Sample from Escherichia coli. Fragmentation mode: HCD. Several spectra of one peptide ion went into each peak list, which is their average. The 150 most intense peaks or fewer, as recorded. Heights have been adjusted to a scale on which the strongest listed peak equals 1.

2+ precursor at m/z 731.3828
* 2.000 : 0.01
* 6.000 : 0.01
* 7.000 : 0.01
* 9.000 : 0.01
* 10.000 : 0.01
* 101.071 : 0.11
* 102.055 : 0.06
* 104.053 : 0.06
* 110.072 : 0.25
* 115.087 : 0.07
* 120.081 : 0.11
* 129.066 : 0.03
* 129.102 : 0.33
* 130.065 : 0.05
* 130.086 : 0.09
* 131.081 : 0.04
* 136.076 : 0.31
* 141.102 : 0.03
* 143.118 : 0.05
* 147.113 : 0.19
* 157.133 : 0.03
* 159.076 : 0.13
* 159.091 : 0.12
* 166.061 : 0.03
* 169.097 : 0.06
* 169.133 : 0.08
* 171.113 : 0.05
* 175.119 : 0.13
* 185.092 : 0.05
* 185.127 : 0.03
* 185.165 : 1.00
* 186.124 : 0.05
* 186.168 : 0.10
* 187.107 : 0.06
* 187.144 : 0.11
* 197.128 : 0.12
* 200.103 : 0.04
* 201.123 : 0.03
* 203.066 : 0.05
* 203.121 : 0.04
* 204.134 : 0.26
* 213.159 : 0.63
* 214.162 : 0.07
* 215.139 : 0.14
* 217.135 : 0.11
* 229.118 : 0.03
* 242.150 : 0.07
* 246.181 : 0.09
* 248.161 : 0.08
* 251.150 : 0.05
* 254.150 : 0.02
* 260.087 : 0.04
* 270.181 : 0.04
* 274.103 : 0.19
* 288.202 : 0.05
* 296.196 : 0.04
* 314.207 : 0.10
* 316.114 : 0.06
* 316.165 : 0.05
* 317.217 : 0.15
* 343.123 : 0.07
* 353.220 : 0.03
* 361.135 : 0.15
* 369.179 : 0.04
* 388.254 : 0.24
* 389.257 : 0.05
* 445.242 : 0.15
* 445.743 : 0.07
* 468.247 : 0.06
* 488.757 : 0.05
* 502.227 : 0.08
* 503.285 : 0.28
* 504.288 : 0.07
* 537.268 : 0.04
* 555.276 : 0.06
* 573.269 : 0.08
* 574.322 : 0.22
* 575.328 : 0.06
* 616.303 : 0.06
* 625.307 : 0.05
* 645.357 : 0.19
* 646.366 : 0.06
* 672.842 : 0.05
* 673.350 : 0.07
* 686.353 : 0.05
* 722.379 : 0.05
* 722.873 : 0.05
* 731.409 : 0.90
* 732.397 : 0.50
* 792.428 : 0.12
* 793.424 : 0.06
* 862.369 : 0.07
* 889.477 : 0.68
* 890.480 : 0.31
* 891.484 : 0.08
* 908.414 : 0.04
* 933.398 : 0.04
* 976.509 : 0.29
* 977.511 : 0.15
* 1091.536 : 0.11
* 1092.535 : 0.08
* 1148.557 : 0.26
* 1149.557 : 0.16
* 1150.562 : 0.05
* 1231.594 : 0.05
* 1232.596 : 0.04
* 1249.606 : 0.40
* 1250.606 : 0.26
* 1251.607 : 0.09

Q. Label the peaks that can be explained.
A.
185.165  a2
889.477  y9
213.159  b2
1249.606  y13
129.102  y1-H2O
890.480  y9 iso1
976.509  y10
503.285  y5
204.134  y2
1250.606  y13 iso1
1148.557  y12
388.254  y4
574.322  y6
645.357  y7
147.113  y1
274.103  int TGD
1149.557  y12 iso1
977.511  y10 iso1
445.242  y9++
361.135  int TGDS
317.217  y3
215.139  int LT
159.076  int TG
792.428  y8
197.128  int LT-H2O
120.081  imm(F)
187.144  int LT-CO
1091.536  y11
314.207  b3
186.168  a2 iso1
130.086  y1-NH3
1251.607  y13 iso2
1092.535  y11 iso1
502.227  int PFAAN[+0.9840]
573.269  int PFAAN[+0.9840]A
891.484  y9 iso2
214.162  b2 iso1
445.743  y9++ iso1
504.288  y5 iso1
673.350  y14-H2O++ iso1
242.150  int ALG
793.424  y8 iso1
187.107  y2-NH3
555.276  b6-H2O
575.328  y6 iso1
616.303  y13-H2O++
646.366  y7 iso1
468.247  b5-H2O
143.118  int LG-CO
722.379  precursor-H2O++
1231.594  y13-H2O
171.113  int LG
672.842  y14-H2O++
1150.562  y12 iso2
185.092  int SP
389.257  y4 iso1
625.307  y13++
722.873  precursor-H2O++ iso1
488.757  y10++
186.124  y2-H2O
316.165  int PFA
203.066  int DS
537.268  y11-H2O++
260.087  int GDS
296.196  b3-H2O
131.081  int TG-CO
1232.596  y13-H2O iso1
353.220  b4-H2O
157.133  int AL-CO
185.127  int AL

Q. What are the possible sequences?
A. {"VLTGDSPFAAN[+0.9840]ALGK": 0.99}

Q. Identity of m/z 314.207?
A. The signal at m/z 314.207 is annotated b3: the first 3 residues (VLT), charge 1+.

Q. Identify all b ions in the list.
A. b2 and b3.